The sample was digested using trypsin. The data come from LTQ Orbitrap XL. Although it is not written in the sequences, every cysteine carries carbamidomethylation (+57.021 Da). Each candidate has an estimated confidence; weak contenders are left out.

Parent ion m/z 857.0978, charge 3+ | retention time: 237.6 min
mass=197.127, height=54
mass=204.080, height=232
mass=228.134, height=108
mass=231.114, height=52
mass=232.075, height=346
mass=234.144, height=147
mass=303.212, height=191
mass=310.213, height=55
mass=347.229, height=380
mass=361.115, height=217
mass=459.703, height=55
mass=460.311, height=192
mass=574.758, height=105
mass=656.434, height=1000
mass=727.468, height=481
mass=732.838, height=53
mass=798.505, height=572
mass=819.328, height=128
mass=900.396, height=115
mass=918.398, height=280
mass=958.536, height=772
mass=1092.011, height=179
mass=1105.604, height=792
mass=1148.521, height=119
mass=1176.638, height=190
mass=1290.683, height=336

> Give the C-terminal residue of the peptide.
K, lysine.

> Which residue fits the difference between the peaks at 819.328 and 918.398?
Gap: 99.070 | Match: valine (V) | Residue mass: 99.068

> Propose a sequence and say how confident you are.
CAEGSSVAGVFTLNAFCAAPVILSK
How sure: 99%

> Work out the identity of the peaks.
656.434 is y6, 1105.604 is y10, 958.536 is y9, 798.505 is y8, 727.468 is y7, 347.229 is y3, 232.075 is b2, 1290.683 is y12, 918.398 is b10, 204.080 is a2, 361.115 is b3, 460.311 is y4, 1176.638 is y11, 234.144 is y2, 819.328 is b9, 228.134 is int LN, 310.213 is int PVI, 197.127 is int PV

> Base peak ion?
mz=656.434; ion=y6; description=the last 6 residues (PVILSK), charge 1+

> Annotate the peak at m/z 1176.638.
The signal at m/z 1176.638 is annotated y11: the last 11 residues (AFCAAPVILSK), charge 1+.

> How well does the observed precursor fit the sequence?
The computed m/z is 857.0978; the error is therefore 0.0 ppm.

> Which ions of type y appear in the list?
y2, y3, y4, y6, y7, y8, y9, y10, y11 and y12.